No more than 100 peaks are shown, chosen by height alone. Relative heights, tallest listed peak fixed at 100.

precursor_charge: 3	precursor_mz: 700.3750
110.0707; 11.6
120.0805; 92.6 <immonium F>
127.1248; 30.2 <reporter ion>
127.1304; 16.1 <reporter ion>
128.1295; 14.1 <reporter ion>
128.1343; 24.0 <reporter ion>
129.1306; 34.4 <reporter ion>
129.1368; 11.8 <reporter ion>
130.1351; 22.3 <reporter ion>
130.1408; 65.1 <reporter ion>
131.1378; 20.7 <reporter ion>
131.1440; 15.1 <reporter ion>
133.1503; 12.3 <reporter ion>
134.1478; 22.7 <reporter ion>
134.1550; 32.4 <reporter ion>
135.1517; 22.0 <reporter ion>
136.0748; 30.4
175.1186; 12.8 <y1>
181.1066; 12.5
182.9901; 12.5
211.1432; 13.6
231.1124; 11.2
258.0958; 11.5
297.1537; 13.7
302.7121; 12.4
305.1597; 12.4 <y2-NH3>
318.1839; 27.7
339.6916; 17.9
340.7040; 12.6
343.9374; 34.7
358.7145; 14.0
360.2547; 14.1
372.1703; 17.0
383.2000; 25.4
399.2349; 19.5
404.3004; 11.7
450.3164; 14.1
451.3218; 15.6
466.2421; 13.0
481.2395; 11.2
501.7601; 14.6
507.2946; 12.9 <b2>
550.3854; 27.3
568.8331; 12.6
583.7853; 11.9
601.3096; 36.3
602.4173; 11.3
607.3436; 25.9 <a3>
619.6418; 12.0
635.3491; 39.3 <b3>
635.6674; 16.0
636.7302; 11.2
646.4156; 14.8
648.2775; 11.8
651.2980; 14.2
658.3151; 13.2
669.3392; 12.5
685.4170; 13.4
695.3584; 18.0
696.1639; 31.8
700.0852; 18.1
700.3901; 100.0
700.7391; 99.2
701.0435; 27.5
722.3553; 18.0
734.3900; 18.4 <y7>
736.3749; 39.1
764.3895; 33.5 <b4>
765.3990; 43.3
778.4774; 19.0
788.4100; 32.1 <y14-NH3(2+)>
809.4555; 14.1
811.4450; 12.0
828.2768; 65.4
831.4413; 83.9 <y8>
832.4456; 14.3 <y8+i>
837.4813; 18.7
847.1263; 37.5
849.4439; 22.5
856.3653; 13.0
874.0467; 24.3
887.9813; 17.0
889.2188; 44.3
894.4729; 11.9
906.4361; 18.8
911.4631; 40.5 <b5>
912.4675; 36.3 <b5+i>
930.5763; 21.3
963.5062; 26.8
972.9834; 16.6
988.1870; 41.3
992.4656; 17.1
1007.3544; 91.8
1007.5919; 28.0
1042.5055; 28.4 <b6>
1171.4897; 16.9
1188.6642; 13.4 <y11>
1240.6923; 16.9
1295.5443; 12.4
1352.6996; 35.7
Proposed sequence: (tmtpro)-AMQEFMILPVGAANFR
Estimated probability: 99%
Other possibilities: none close
PTMs: a TMTpro tag on the N-terminus; Chemical formula: C89[13C]7H152N22[15N]2O24S2; Intensity explained: 34%; Backbone bonds with an ion: 8 of 15; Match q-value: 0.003; Protein match: Alpha-enolase (ENO1, P06733); Position in protein: 164-179; Observed mass: 2098.103 Da; Cleavage: one end was not made by the enzyme; Order not shown by the fragments: A1-M2, V10-F15

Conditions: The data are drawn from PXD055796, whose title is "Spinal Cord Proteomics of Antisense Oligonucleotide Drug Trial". Derived from Homo sapiens. Sample conditions: run type: fraction series; material: spinal cord tissue; extract: high-pH reversed-phase peptide fraction; fraction: 25. The sample was digested using trypsin. Instrument: Orbitrap Astral; fragmentation: HCD.